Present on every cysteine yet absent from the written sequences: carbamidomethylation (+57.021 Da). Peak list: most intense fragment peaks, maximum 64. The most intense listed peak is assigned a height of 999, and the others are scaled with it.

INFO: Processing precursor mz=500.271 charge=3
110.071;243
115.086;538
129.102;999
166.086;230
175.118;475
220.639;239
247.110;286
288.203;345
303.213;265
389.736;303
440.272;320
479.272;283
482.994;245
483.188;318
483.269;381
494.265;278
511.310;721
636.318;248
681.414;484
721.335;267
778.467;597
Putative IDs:
* KVM[Oxidation]VCSPGLAHKR - 0.99
Molecular formula: C63H111N21O17S2 | Calculated monoisotopic mass: 1497.7908 Da | Explained intensity: 59%
Fragment assignments:
110.071;243 (Imm-H)
115.086;538 (?)
129.102;999 (?)
166.086;230 (?)
175.118;475 (y1)
220.639;239 (y3++)
247.110;286 (int. VM[Oxidation])
288.203;345 (?)
303.213;265 (y2)
389.736;303 (y7++)
440.272;320 (y3)
479.272;283 (?)
482.994;245 (?)
483.188;318 (?)
483.269;381 (?)
494.265;278 (p-H2O+++)
511.310;721 (y4)
636.318;248 (y11++)
681.414;484 (y6)
721.335;267 (b6)
778.467;597 (y7)

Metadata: Sample conditions: material: biological traces on historical clothing; extract: SDS-PAGE single band, trypsin digest. Proteolysis: trypsin. The instrument in this experiment was Orbitrap Astral.